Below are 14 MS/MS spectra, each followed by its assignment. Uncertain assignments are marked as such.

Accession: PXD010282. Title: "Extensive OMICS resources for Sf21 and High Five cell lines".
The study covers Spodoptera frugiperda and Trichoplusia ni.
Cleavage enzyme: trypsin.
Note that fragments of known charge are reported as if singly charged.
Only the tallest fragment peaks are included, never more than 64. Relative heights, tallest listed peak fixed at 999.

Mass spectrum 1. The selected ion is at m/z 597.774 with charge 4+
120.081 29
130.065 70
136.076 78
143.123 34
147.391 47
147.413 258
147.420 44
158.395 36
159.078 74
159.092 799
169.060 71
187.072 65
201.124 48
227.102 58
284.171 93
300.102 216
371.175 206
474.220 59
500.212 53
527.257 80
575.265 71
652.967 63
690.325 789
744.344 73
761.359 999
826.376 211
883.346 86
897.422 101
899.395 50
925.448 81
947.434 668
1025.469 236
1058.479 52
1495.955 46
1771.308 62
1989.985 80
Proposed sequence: EGMVTMHDILDAQWAYENHK
Certainty: 90%
Annotated peaks: Y immonium 136.076, a2 159.078, W immonium 159.092, b2-18 169.060, b2 187.072, internal-VT 201.124, y2 284.171, b3-18 300.102, y7^2 474.220, b5-18 500.212, y4 527.257, y5 690.325, y6-17 744.344, y6 761.359, b8-18 883.346, y7 947.434, y8-17 1058.479

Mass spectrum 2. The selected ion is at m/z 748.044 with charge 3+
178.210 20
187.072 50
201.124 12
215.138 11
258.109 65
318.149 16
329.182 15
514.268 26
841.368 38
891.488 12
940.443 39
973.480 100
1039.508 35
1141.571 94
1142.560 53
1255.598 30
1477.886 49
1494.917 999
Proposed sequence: GEAVSMVVTLNPAPQYAHETK
Certainty: 90%
Annotated peaks: b2 187.072, b3 258.109, internal-VSM 318.149, internal-TLN 329.182, y4 514.268, y8 973.480, b20-18^2 1039.508, y10 1141.571, y11 1255.598

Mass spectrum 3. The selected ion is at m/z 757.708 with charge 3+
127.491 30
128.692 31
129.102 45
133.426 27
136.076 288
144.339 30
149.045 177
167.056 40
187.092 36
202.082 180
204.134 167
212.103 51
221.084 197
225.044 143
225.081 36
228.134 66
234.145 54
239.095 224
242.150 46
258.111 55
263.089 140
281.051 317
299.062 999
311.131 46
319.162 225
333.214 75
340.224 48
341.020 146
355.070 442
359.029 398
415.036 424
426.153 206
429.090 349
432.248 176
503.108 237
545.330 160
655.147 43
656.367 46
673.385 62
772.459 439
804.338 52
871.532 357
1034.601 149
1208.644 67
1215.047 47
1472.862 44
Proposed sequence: SNTSSAQQASTSSYVVQIIDGK
Certainty: 99%
Annotated peaks: y1-18 129.102, Y immonium 136.076, b2 202.082, y2 204.134, y3 319.162, y4 432.248, y5 545.330, y6-17 656.367, y6 673.385, y7 772.459, b8 804.338, y8 871.532, y9 1034.601, y11 1208.644

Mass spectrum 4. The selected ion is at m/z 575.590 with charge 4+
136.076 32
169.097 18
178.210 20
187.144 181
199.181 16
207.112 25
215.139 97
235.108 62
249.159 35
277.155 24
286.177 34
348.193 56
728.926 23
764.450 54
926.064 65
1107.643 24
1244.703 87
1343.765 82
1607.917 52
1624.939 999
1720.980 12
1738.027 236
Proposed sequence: TLAYILPAIVHINNQPPIRR
Certainty: 99%
Annotated peaks: Y immonium 136.076, internal-PA 169.097, a2 187.144, internal-AY-28 207.112, b2 215.139, internal-AY 235.108, internal-YI-28 249.159, internal-YI 277.155, b3 286.177, internal-LAY 348.193, y12^2 728.926, y13^2 764.450, y16^2 926.064, y9 1107.643, y10 1244.703, y11 1343.765, y14-17 1607.917, y14 1624.939, y15-17 1720.980, y15 1738.027

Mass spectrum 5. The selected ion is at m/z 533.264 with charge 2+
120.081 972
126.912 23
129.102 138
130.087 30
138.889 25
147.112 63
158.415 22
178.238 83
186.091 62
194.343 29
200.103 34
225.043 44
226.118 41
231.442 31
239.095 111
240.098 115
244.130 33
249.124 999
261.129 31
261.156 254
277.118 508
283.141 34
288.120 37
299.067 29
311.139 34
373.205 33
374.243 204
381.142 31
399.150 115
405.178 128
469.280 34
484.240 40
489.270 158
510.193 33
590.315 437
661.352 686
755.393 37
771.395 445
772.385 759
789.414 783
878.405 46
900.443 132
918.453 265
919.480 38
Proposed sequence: FEQATDLNK
Certainty: 99%
Annotated peaks: F immonium 120.081, y1-18 129.102, y1-17 130.087, y1 147.112, internal-QA 200.103, y2-17 244.130, a2 249.124, y2 261.156, b2 277.118, internal-ATD 288.120, y3 374.243, b3 405.178, y4 489.270, y5 590.315, y6 661.352, y7-18 771.395, y7-17 772.385, y7 789.414, y8-18 900.443, y8 918.453

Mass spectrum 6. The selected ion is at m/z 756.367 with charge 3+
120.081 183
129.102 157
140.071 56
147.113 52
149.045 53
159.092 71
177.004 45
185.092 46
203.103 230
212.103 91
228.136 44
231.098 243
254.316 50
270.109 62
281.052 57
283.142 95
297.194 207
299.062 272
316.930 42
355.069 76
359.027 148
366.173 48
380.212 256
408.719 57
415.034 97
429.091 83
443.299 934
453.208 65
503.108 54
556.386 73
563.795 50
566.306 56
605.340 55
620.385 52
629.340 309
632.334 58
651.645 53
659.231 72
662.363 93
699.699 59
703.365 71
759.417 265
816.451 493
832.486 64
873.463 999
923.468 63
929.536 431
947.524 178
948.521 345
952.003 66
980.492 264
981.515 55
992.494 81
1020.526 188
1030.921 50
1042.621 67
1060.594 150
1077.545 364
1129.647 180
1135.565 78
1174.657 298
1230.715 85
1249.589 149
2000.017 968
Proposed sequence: TESNM(ox)ETGNINIDEFLPAKK
Certainty: 90%
Annotated peaks: F immonium 120.081, y1-18 129.102, y1 147.113, a2 203.103, b2 231.098, internal-PAK 297.194, y4 443.299, y5 556.386, y7 832.486, y8 947.524, y9 1060.594, y10 1174.657

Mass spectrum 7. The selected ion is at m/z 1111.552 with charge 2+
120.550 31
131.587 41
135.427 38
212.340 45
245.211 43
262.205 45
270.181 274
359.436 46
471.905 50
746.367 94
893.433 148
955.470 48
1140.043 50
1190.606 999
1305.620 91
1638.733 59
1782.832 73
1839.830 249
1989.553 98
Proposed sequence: VGIIGGSGFEDPSLFENQVEK
Certainty: 90%
Annotated peaks: b3 270.181, y6 746.367, y7 893.433, y10 1190.606, y11 1305.620, y14 1638.733, y16 1782.832, y17 1839.830

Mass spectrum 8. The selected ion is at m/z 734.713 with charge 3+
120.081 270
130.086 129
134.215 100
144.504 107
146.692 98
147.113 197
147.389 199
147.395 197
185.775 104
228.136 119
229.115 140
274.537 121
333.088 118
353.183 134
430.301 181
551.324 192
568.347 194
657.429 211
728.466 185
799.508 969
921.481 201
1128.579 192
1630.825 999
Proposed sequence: QQLVVVGEC(cam)GDSMAAVQGLLK
Certainty: 90%
Annotated peaks: y1-17 130.086, y1 147.113, internal-VQ 228.136, internal-C(cam)GD 333.088, b3-17 353.183, y4 430.301, b5-17 551.324, b5 568.347, y6 657.429, y7 728.466, y8 799.508

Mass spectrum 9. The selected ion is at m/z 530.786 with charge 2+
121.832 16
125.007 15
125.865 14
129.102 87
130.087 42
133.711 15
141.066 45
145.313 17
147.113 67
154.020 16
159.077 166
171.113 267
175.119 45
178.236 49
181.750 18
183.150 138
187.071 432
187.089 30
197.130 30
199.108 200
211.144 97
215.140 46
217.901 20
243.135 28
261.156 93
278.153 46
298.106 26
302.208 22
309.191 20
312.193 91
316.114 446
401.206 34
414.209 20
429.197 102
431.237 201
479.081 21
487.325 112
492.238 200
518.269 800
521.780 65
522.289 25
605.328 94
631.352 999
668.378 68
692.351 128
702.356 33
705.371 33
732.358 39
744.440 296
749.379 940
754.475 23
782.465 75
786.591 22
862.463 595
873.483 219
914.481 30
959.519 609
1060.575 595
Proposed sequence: TPLGSIGSNSK
Certainty: 99%
Annotated peaks: y1-18 129.102, y1-17 130.087, y1 147.113, a2 171.113, b2 199.108, b3 312.193, y5 492.238, parent-18^2 521.780, y6 605.328, y7 692.351, y8-17 732.358, y8 749.379, y9 862.463, y10 959.519

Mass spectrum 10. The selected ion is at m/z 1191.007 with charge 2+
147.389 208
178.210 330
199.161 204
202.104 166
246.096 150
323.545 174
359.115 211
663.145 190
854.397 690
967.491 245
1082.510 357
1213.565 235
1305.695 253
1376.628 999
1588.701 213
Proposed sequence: QDDLDSTTEYMDISYNDSIR
Certainty: 90%
Annotated peaks: b3 359.115, y7 854.397, y8 967.491, y9 1082.510, y10 1213.565, y11 1376.628, y13-18 1588.701

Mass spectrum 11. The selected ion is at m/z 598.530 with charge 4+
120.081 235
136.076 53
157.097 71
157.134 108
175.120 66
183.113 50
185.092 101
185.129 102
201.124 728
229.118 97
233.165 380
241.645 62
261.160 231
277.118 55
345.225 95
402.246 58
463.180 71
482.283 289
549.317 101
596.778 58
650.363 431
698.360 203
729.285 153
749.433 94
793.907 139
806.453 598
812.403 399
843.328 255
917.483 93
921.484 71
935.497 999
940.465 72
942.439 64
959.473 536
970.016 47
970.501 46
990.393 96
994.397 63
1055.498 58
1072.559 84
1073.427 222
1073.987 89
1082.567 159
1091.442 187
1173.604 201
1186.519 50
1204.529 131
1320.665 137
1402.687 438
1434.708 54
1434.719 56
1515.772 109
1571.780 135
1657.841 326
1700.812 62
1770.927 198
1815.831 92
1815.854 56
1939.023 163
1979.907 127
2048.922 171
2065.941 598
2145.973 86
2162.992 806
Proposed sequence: DLPSYDEHNFTLFNTDHGIR
Certainty: 99%
Annotated peaks: F immonium 120.081, Y immonium 136.076, internal-PS-28 157.097, y1 175.120, internal-PS 185.092, a2 201.124, b2 229.118, internal-LF-28 233.165, y4^2 241.645, internal-LF 261.160, y3 345.225, internal-PSYD 463.180, y4 482.283, y6 698.360, internal-PSYDEH 729.285, y7 812.403, y8-17 942.439, y8 959.473, y9 1072.559, y10 1173.604, y11 1320.665, y12 1434.708, y13 1571.780, y14 1700.812, y15 1815.831, y17-17 2048.922, y17 2065.941, y18-17 2145.973, y18 2162.992

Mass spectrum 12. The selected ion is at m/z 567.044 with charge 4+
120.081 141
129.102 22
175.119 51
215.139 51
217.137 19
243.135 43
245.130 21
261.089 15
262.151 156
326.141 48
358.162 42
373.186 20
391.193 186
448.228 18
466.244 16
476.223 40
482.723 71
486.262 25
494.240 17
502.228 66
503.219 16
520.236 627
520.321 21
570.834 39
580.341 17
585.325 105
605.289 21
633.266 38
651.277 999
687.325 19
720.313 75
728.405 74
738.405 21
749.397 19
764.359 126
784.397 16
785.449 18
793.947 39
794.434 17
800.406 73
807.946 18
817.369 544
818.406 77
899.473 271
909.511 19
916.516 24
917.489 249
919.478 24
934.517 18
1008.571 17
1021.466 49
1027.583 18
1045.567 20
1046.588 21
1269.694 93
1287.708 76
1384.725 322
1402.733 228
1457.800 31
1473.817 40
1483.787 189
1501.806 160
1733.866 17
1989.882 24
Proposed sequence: ELNHPNIVKLEDVLMEESR
Certainty: 99%
Annotated peaks: y1 175.119, a2 215.139, internal-LM-28 217.137, b2 243.135, internal-LM 245.130, internal-ME 261.089, y2 262.151, y5^2 326.141, internal-LED 358.162, y3-18 373.186, y3 391.193, a4 466.244, b4-18 476.223, b4 494.240, y4-18 502.228, y4-17 503.219, y4 520.236, b10-18^2 570.834, y5-18 633.266, y5 651.277, b6-18 687.325, y6 764.359, b7-18 800.406, b14^2 807.946, b7 818.406, b8-18 899.473, b8 917.489, b9-18 1027.583, b9 1045.567, b11-18 1269.694, b11 1287.708, b12-18 1384.725, b12 1402.733, a13 1473.817, b13-18 1483.787, b13 1501.806

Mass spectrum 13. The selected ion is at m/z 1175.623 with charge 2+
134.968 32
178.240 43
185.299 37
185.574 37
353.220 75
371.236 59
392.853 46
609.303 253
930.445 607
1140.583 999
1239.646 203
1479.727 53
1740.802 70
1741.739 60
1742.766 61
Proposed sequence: LGVTIQELQEVPLPAEEELDK
Certainty: 60%
Annotated peaks: b4-18 353.220, b4 371.236, y8 930.445, y10 1140.583, y11 1239.646, y13-17 1479.727

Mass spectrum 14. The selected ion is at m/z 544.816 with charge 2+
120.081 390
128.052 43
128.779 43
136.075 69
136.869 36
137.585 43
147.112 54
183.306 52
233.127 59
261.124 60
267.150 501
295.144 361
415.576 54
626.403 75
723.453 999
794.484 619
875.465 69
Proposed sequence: FFAPAILGPR
Certainty: 90%
Annotated peaks: F immonium 120.081, a2 267.150, b2 295.144, y6 626.403, y7 723.453, y8 794.484